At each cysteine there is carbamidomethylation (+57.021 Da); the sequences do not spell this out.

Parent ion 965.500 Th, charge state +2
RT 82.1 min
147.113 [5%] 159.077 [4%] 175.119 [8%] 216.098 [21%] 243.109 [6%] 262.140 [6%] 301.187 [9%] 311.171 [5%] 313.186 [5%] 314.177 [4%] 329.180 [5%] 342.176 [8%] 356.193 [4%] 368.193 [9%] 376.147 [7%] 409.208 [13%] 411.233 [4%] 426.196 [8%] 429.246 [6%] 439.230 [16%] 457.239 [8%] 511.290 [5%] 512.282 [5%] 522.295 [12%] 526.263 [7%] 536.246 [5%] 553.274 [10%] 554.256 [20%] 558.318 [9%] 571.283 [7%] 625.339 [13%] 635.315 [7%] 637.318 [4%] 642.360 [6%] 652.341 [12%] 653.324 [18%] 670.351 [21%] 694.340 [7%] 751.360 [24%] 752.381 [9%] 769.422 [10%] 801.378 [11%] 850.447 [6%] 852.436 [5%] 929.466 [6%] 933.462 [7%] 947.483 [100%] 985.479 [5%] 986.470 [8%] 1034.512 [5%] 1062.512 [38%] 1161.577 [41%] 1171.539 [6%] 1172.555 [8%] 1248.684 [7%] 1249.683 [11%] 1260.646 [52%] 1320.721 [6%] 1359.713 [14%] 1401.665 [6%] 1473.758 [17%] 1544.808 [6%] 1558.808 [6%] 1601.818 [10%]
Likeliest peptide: TGGLGANVVVDPVGGDIFDK 99%
Molecular formula: C85H136N22O29
Monoisotopic mass: 1928.9844 Da
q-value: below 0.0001
From protein: Oxidoreductase, zinc-binding dehydrogenase family (MXAN_6107, Q1CZD1)
Residues: 202-221
Neutral mass: 1928.985 Da
Order not fixed by the main ion series: T1-G2, P12-V13
Ion assignments:
y1: 147.11
b2: 159.08
b3: 216.10
GAN internal: 243.11
y2: 262.14
a4: 301.19
b4-H2O: 311.17
NVV internal: 313.19
b4: 329.18
GANV internal: 342.18
LGAN internal: 356.19
b5-H2O: 368.19
y3: 409.21
PVGGD internal: 426.20
a6: 429.25
b6-H2O: 439.23
b6: 457.24
y4: 522.30
b7-H2O: 553.27
b7-NH3: 554.26
b7: 571.28
y5: 637.32
a8: 642.36
b8-H2O: 652.34
b8-NH3: 653.32
b8: 670.35
y6: 694.34
y7: 751.36
b9: 769.42
y9-H2O: 929.47
y9: 947.48
y10: 1062.51
y11: 1161.58
y12: 1260.65
y13: 1359.71
y14: 1473.76
y15: 1544.81
y16: 1601.82

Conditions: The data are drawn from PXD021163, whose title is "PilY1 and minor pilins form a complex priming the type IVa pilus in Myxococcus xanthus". Sample species: Myxococcus xanthus DK 1622. The sample: strain: DK1622 derivative. The proteins had been digested by trypsin. MS instrument: Q Exactive.